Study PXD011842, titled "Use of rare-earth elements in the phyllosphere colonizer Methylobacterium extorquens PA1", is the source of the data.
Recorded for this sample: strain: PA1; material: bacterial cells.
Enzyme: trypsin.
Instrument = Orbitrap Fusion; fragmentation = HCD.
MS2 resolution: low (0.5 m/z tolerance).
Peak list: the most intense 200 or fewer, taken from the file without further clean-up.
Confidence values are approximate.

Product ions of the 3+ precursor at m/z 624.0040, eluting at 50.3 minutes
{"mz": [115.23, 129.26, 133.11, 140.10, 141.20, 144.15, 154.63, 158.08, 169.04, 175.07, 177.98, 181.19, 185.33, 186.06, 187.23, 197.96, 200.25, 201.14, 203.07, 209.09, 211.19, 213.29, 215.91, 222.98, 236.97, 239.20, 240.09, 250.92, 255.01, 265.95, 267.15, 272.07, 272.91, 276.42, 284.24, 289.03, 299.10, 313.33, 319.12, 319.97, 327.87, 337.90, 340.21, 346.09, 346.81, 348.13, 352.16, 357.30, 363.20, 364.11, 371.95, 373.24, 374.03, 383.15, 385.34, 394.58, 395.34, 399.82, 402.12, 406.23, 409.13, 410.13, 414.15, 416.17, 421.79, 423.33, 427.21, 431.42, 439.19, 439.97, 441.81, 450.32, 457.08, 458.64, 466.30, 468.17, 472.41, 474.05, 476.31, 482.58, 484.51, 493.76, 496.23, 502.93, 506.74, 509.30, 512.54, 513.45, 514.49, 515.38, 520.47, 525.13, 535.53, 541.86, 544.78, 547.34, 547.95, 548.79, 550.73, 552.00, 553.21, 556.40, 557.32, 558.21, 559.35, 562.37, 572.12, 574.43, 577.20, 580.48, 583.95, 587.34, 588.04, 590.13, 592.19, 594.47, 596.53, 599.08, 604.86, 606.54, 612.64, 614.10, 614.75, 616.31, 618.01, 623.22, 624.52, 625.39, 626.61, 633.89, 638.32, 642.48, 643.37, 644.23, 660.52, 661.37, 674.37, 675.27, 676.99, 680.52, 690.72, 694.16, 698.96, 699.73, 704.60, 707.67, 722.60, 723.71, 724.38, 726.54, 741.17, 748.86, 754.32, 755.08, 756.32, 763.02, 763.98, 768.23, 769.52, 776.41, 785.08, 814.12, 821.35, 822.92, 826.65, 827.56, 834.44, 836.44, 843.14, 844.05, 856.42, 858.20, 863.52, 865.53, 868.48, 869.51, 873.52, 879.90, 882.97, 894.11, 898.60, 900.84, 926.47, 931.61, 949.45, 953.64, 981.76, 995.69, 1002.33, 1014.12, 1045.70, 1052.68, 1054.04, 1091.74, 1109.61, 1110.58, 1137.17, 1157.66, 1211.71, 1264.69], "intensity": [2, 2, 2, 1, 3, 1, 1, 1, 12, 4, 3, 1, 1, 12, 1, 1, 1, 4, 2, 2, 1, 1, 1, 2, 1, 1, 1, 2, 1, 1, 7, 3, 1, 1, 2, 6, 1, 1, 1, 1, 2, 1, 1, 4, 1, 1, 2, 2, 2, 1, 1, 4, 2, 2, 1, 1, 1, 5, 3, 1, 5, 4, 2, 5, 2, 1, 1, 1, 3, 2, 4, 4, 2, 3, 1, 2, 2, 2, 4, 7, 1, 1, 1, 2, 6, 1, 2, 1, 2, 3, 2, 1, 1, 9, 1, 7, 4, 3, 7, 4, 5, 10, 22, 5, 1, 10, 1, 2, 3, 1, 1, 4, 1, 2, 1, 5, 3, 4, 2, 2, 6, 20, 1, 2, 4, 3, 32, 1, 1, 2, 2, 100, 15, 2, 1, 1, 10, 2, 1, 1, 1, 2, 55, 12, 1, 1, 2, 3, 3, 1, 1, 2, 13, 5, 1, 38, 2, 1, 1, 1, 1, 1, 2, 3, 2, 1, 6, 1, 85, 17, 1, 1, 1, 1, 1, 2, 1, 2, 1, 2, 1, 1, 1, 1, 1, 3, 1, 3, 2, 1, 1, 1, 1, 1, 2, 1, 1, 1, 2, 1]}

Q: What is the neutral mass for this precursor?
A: That works out to 1868.990 Da: (m/z − 1.00728) × 3.

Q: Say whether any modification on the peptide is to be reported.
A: Reportable modification: yes; carbamidomethylation on C3.

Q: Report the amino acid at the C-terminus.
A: R, arginine.

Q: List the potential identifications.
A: {"GQC[+57.0215]QLGLTLTRPEAAVR": 0.99}

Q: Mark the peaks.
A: 642.48 (y6 or y12++), 843.14 (y15++), 698.96 (y13++), 763.02 (y14++), 557.32 (y10++), 614.10 (y11++), 186.06 (b2), 169.04 (b2-NH3), 556.40 (y15-H2O+++), 562.37 (y15+++), 416.17 (y4), 175.07 (y1), 450.32 (y8++), 346.09 (b3), 587.34 (b5)

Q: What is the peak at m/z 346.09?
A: Ion b3 is the peak at m/z 346.09: the first 3 residues (GQC), charge 1+.

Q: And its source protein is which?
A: YicC family protein (KEC54_11470, A0AAX3WPE8), residues 73 to 89 (not unique: other genes encoding it, 1).

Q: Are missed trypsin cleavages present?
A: No missed cleavages.